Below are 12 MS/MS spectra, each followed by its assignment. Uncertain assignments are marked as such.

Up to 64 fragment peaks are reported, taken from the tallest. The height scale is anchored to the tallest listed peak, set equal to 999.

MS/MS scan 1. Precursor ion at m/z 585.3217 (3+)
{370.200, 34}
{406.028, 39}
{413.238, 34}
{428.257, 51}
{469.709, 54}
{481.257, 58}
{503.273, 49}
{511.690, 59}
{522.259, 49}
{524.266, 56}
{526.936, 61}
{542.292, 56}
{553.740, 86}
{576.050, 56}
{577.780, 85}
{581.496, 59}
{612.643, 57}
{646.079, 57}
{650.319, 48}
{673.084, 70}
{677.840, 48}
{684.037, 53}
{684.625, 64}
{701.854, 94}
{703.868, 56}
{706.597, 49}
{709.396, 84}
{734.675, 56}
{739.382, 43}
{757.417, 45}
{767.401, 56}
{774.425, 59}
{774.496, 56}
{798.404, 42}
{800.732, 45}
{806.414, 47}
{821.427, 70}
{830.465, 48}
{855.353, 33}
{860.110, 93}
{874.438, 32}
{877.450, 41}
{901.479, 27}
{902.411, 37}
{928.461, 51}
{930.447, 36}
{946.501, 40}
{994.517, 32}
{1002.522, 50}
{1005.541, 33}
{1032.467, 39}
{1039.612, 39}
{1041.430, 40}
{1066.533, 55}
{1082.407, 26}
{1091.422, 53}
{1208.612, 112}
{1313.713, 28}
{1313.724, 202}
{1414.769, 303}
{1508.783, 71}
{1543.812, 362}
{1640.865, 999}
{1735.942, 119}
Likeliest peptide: LPETPK[hydroxyisobutyryl]TAGLRPMEK (prob. 90%)
Modified residues: hydroxyisobutyrylation on K6
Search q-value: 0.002
From protein: Glycylpeptide N-tetradecanoyltransferase 1 (Nmt1, O70310)
Location: 329-343
Peak assignments: 413.238 -> int. TPK[hydroxyisobutyryl] | 1313.724 -> y11 | 1414.769 -> y12 | 1543.812 -> y13 | 1640.865 -> y14

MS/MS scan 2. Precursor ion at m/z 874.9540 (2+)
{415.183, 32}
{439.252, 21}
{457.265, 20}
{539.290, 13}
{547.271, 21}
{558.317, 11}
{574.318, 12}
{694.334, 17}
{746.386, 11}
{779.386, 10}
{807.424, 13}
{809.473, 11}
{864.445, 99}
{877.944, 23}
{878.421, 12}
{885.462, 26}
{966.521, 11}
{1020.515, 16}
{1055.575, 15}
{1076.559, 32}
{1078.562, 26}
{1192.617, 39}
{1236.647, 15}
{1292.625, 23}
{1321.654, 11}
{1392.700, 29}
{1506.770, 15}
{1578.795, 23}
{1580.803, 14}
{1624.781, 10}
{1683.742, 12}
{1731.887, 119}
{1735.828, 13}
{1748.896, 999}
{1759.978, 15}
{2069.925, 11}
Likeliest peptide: VASVAENK[hydroxyisobutyryl]GLFEEAAK (prob. 90%)
Modified residues: hydroxyisobutyrylation on K8
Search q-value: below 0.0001
From protein: Nuclear pore complex protein Nup93 (Nup93, Q8BJ71)
Location: 612-627
Peak assignments: 539.290 -> b6-H2O | 547.271 -> y5 | 694.334 -> y6 | 746.386 -> y13(2+) | 807.424 -> y7 | 864.445 -> y8 | 885.462 -> b8 | 1055.575 -> b10 | 1078.562 -> y9 | 1192.617 -> y10 | 1321.654 -> y11 | 1392.700 -> y12 | 1578.795 -> y14 | 1748.896 -> prec

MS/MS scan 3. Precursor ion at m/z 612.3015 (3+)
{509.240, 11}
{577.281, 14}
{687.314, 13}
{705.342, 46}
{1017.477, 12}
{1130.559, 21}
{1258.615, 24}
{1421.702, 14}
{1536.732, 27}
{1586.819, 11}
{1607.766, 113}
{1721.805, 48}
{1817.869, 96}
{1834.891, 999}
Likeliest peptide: M[Oxidation]RK[Carboxymethyl]SQLQNEEELQK (prob. 35%) / something else (prob. 65%)
Peak assignments: 509.240 -> y8(2+) | 577.281 -> b4 | 687.314 -> b5-H2O | 705.342 -> b5 | 1017.477 -> y8 | 1130.559 -> y9 | 1258.615 -> y10 | 1834.891 -> prec

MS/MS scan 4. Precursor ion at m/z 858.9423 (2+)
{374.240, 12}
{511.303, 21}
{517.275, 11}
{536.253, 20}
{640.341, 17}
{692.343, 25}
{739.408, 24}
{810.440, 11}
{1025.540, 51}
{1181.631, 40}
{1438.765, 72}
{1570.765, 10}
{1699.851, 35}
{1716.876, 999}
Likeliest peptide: FMGK[Lactyl]GVSQAVEHINK (prob. 90%)
Modified residues: lactylation on K4
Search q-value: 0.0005
Peak assignments: 374.240 -> y3 | 511.303 -> y4 | 536.253 -> b4 | 640.341 -> y5 | 692.343 -> b6 | 739.408 -> y6 | 810.440 -> y7 | 1025.540 -> y9 | 1181.631 -> y11 | 1438.765 -> y13 | 1570.765 -> b14 | 1716.876 -> prec

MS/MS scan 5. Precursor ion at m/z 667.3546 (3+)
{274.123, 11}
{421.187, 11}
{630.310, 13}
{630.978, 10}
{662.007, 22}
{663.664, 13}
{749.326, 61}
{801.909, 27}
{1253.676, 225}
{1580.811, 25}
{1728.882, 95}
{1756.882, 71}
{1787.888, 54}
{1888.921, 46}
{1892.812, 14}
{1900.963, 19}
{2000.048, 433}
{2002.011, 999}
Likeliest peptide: VLGQPHHELDSK[hydroxyisobutyryl]TIDPK (prob. 30%) / VLGQPHHELDSKTIDPK[hydroxyisobutyryl] (prob. 5%) / something else (prob. 65%)
These differ only in where the modification sits.
Peak assignments under the best match: 801.909 -> y13(2+) | 1728.882 -> a15 | 1756.882 -> b15 | 1787.888 -> y15 | 1900.963 -> y16 | 2000.048 -> prec

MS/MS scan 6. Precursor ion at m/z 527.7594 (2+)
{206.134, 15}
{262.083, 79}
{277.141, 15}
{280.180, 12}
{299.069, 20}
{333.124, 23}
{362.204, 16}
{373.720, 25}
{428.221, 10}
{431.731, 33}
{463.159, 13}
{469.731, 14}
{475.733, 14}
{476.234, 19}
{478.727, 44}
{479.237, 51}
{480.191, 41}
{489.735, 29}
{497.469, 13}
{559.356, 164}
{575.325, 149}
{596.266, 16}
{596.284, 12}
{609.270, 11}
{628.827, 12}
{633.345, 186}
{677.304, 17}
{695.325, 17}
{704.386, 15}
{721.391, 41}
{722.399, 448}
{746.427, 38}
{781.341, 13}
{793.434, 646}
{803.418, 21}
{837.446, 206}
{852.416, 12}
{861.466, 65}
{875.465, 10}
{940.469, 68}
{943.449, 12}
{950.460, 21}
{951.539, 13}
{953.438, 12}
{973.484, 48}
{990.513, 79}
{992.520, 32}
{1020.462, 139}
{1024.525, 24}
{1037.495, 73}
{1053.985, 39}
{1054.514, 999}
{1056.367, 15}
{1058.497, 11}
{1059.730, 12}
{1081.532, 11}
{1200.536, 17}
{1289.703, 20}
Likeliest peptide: NM[Oxidation]AFK[hydroxyisobutyryl]WR (prob. 90%)
Modified residues: oxidation on M2 and hydroxyisobutyrylation on K5
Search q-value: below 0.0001
From protein: Cytochrome b-c1 complex subunit Rieske, mitochondrial (Uqcrfs1, Q9CR68)
Location: 164-170
Peak assignments: 262.083 -> b2 | 333.124 -> b3 | 463.159 -> b4-NH3 | 480.191 -> b4 | 575.325 -> y3 | 677.304 -> b5-NH3 | 704.386 -> y4-H2O | 722.399 -> y4 | 793.434 -> y5 | 940.469 -> y6 | 1054.514 -> prec

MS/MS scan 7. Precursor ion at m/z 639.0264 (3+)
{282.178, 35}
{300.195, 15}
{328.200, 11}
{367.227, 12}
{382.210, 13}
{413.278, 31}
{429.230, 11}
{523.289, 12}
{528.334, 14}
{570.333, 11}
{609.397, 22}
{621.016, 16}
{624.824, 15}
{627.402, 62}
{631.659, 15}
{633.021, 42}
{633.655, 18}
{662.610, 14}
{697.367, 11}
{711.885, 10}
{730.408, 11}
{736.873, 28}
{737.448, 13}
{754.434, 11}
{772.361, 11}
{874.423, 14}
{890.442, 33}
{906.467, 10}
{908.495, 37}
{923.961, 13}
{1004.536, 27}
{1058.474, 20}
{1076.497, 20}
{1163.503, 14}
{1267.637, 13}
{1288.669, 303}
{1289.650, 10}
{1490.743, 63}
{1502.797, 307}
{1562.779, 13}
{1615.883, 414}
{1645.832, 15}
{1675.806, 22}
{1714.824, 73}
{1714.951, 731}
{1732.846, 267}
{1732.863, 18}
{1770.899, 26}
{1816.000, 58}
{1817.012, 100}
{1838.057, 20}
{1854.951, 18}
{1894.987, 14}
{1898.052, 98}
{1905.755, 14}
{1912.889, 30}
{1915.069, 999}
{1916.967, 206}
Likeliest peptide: VTVLK[hydroxyisobutyryl]GDILDAQC[Carbamidomethyl]LKR (prob. 40%) / something else (prob. 60%)
Peak assignments: 282.178 -> b3-H2O | 300.195 -> b3 | 413.278 -> b4 | 609.397 -> b5-H2O | 627.402 -> b5 | 633.021 -> prec-H2O(3+) | 890.442 -> y7 | 908.495 -> y15(2+) | 1288.669 -> y11 | 1502.797 -> y12 | 1615.883 -> y13 | 1714.951 -> y14 | 1816.000 -> y15 | 1817.012 -> y15 iso1 | 1915.069 -> prec

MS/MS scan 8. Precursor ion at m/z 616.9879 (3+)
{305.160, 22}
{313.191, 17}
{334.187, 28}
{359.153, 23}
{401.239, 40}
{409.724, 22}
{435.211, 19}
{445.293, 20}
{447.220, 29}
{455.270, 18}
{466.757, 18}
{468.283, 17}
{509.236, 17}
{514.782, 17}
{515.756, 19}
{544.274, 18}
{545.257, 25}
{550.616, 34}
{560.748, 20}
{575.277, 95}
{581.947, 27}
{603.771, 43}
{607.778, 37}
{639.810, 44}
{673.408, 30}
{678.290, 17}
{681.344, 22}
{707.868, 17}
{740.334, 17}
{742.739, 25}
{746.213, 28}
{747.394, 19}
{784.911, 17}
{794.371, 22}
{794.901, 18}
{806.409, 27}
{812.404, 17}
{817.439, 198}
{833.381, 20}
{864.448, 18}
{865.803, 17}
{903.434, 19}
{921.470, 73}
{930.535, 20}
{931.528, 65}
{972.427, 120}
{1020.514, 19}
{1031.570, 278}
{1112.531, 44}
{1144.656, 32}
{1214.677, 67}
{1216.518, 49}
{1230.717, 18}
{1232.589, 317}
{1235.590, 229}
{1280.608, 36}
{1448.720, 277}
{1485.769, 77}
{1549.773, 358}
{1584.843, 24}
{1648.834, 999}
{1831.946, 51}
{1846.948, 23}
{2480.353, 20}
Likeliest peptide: no reliable match

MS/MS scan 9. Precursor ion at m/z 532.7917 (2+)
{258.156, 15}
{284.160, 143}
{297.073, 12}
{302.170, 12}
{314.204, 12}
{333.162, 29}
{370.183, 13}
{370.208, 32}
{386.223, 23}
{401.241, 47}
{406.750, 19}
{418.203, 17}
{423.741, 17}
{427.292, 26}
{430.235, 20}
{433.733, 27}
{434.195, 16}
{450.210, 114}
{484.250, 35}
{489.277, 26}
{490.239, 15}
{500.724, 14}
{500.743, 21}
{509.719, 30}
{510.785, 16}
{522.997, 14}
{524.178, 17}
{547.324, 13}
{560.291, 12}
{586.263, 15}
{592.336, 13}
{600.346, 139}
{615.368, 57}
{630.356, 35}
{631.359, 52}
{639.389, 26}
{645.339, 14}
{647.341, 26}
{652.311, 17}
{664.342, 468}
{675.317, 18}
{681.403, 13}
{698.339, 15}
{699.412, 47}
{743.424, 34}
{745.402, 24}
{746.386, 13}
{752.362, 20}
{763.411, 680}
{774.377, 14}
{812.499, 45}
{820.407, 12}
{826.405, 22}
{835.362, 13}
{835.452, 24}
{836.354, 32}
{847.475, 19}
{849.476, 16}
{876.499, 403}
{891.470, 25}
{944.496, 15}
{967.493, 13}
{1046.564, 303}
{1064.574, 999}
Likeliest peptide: STIVK[hydroxyisobutyryl]QM[Oxidation]R (prob. 90%)
Modified residues: hydroxyisobutyrylation on K5 and oxidation on M7
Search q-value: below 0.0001
Peak assignments: 258.156 -> y2-CH4SO | 284.160 -> b3-H2O | 302.170 -> b3 | 401.241 -> b4 | 427.292 -> int. IVK[hydroxyisobutyryl] | 430.235 -> y6-NH3(2+) | 450.210 -> y3 | 489.277 -> y7(2+) | 600.346 -> y4-CH4SO | 615.368 -> b5 | 664.342 -> y4 | 699.412 -> y5-CH4SO | 743.424 -> b6 | 746.386 -> y5-NH3 | 763.411 -> y5 | 812.499 -> y6-CH4SO | 876.499 -> y6 | 1064.574 -> prec

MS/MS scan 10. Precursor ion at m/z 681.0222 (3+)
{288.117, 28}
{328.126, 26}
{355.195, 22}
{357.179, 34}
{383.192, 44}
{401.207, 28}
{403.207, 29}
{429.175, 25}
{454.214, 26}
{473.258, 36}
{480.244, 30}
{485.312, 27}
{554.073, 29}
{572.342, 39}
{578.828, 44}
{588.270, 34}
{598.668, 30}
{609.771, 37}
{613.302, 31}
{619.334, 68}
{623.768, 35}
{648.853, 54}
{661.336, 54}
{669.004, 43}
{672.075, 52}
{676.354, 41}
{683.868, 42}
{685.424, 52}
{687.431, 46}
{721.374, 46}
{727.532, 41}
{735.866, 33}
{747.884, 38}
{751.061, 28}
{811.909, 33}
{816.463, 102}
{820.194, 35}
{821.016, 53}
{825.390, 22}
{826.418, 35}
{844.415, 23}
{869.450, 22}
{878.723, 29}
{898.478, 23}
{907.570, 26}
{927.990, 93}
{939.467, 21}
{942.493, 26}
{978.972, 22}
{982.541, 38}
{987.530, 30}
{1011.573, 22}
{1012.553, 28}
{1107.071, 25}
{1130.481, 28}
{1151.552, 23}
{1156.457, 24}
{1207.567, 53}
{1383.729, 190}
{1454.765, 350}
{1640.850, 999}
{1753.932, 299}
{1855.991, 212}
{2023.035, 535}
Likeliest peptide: DATLWASHEK[hydroxyisobutyryl]MLSQPLK (prob. 85%) / something else (prob. 15%)
Modified residues: hydroxyisobutyrylation on K10
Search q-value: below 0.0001
From protein: Serine hydroxymethyltransferase, cytosolic (Shmt1, P50431)
Location: 5-21
Peak assignments: 288.117 -> b3 | 383.192 -> b4-H2O | 401.207 -> b4 | 485.312 -> y4 | 572.342 -> y5 | 613.302 -> b10(2+) | 648.853 -> y10(2+) | 685.424 -> y6 | 816.463 -> y7 | 927.990 -> y15(2+) | 939.467 -> b16-NH3(2+) | 1207.567 -> b10-H2O | 1383.729 -> y11 | 1454.765 -> y12 | 1640.850 -> y13 | 1753.932 -> y14

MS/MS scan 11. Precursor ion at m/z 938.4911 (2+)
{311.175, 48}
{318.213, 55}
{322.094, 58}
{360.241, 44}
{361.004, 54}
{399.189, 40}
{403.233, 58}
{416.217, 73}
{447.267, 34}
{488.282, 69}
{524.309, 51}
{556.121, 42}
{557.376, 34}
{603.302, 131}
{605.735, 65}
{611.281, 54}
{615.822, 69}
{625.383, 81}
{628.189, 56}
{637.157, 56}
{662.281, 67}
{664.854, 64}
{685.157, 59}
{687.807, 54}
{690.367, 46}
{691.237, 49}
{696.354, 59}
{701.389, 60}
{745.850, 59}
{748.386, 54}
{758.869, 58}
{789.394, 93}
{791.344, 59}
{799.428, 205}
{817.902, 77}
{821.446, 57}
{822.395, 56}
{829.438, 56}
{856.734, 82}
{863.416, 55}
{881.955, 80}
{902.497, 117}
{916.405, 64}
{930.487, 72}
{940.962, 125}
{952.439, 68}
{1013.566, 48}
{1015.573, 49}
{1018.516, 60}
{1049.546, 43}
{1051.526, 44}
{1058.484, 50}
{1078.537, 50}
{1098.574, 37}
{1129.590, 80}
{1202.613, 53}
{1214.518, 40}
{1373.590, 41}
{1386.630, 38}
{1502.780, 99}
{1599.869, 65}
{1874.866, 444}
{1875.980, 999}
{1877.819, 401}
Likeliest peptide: FATVEVTDK[hydroxyisobutyryl]PVDEALR (prob. 40%) / something else (prob. 60%)
Peak assignments: 488.282 -> y4 | 603.302 -> y5 | 664.854 -> y11(2+) | 748.386 -> b7 | 799.428 -> y7 | 829.438 -> y14(2+) | 863.416 -> b8 | 1013.566 -> y8

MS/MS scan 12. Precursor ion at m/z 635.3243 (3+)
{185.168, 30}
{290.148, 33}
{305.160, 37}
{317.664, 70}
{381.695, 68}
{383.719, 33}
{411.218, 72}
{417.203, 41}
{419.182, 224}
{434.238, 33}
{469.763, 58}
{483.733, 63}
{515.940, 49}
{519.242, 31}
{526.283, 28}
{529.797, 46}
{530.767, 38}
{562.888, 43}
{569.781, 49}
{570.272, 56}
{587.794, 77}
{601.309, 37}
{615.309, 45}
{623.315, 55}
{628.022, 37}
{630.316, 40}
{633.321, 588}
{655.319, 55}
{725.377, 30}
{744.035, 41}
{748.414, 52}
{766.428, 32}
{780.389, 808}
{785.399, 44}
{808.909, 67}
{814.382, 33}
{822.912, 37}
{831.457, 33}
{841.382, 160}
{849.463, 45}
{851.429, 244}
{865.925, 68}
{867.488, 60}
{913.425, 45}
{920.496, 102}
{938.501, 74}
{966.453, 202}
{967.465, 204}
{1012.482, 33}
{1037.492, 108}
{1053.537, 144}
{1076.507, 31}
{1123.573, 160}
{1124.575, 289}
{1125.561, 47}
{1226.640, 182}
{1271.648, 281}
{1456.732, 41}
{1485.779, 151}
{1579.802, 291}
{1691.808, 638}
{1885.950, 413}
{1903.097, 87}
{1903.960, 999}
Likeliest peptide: VIPHFTATADAFK[hydroxyisobutyryl]EDR (prob. 90%)
Modified residues: hydroxyisobutyrylation on K13
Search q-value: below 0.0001
From protein: Protein disulfide-isomerase A5 (Pdia5, Q921X9)
Location: 430-445
Peak assignments: 185.168 -> a2 | 290.148 -> y2 | 381.695 -> y5-H2O(2+) | 383.719 -> b7(2+) | 419.182 -> y3 | 434.238 -> b8(2+) | 469.763 -> b9(2+) | 483.733 -> y7(2+) | 519.242 -> y8(2+) | 569.781 -> y9(2+) | 615.309 -> y4-H2O | 633.321 -> y4 | 655.319 -> int. PHFTAT | 748.414 -> b7-H2O | 766.428 -> b7 | 780.389 -> y5 | 849.463 -> b8-H2O | 851.429 -> y6 | 867.488 -> b8 | 920.496 -> b9-H2O | 938.501 -> b9 | 966.453 -> y7 | 1037.492 -> y8 | 1053.537 -> b10 | 1124.575 -> b11 | 1271.648 -> b12 | 1485.779 -> b13 | 1691.808 -> y14 | 1903.960 -> prec

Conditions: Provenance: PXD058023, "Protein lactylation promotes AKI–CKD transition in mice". The sample was taken from Mus musculus. The proteins were cleaved with trypsin. The mass spectrometer used for acquisition was timsTOF Pro. Fragments with a clear isotope pattern were recalculated as singly charged ions.